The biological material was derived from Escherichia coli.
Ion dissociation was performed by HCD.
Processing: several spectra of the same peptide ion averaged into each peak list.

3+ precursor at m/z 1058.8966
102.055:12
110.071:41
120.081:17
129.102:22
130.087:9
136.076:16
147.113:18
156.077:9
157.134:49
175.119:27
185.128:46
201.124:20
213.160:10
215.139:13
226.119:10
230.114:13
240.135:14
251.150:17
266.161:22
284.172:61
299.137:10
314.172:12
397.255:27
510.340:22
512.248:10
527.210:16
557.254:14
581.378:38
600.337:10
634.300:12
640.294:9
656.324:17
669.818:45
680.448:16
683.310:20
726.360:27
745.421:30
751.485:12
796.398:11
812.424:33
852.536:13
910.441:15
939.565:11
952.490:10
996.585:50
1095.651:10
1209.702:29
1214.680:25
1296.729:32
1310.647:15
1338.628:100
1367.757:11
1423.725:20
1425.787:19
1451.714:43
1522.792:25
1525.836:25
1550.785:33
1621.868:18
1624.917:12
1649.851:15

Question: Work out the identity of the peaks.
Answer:
- immonium E, 102.055
- immonium H, 110.071
- y1-H2O, 129.102
- y1-NH3, 130.087
- y1, 147.113
- a2, 157.134
- b2, 185.128
- internal VT, 201.124
- internal IV, 213.160
- internal PQ, 226.119
- internal TGA, 230.114
- internal LH, 251.150
- y2-H2O, 266.161
- y2, 284.172
- b3, 314.172
- y3, 397.255
- y4, 510.340
- internal PQDGE, 527.210
- b6, 557.254
- y5, 581.378
- internal PQDGEI, 640.294
- b7, 656.324
- b13++, 669.818
- y6, 680.448
- b14++, 726.360
- y7, 751.485
- b8, 812.424
- y8, 852.536
- y9, 939.565
- y10, 996.585
- y11, 1095.651
- y13, 1209.702
- y14, 1296.729
- a13, 1310.647
- b13, 1338.628
- y15, 1367.757
- a14, 1423.725
- b14, 1451.714
- a15, 1522.792
- y17, 1525.836
- b15, 1550.785
- a16, 1621.868
- y18, 1624.917
- b16, 1649.851

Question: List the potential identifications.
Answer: ALEDAGVRPQDGEIVVTGASGGVGSTAVALLHK
Estimated probability: 99%

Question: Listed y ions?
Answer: y1, y2, y3, y4, y5, y6, y7, y8, y9, y10, y11, y13, y14, y15, y17 and y18.